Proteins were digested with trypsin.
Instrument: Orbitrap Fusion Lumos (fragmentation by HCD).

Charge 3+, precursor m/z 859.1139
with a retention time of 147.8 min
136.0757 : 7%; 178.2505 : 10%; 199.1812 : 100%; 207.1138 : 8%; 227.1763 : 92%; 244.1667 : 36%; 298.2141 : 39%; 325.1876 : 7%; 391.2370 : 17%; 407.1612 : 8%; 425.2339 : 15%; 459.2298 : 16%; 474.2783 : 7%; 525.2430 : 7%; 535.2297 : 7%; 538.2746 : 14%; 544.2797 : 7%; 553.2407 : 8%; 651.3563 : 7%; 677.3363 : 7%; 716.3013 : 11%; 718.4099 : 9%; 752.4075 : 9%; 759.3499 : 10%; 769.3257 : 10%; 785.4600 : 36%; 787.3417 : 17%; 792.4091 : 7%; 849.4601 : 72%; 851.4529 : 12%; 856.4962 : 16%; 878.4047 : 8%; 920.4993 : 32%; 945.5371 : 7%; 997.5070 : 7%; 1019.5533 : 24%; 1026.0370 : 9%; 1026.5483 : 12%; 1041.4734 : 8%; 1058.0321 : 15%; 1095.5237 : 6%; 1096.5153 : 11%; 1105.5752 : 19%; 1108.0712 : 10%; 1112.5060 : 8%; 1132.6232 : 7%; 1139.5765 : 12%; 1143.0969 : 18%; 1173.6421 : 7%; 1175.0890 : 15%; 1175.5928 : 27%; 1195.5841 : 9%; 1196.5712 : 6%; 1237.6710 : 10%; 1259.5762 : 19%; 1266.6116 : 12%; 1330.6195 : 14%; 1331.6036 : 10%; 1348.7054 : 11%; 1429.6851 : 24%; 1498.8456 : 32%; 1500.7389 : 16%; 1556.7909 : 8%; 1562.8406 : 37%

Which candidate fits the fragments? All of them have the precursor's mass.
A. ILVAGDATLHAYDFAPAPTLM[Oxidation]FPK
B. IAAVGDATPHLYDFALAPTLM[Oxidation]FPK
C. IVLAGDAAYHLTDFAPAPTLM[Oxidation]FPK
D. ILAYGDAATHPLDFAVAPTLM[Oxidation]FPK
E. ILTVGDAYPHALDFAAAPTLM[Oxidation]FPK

(D)
The counts of b and y ions that match are 11 for A, 9 for B, 10 for C, 17 for D and 11 for E.

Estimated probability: 99%
Peak assignments: 136.08 is immonium Y, 199.18 is a(2), 227.18 is b(2), 244.17 is y(2), 298.21 is b(3), 391.24 is y(3), 407.16 is internal AYGD, 425.23 is y(7)^2+, 459.23 is internal PTLM[Oxidation], 474.28 is y(4)-CH4SO, 538.27 is y(4), 544.28 is internal PLDFA, 651.36 is y(5), 752.41 is y(6), 785.46 is y(7)-CH4SO, 849.46 is y(7), 856.50 is y(8)-CH4SO, 920.50 is y(8), 1019.55 is y(9), 1026.04 is y(20)-CH4SO^2+, 1058.03 is y(20)^2+, 1139.58 is y(21)^2+, 1143.10 is y(22)-CH4SO^2+, 1175.09 is y(22)^2+, 1175.59 is y(22)^2+ 13C, 1237.67 is y(11), 1498.85 is y(14)-CH4SO, 1556.79 is b(15), 1562.84 is y(14)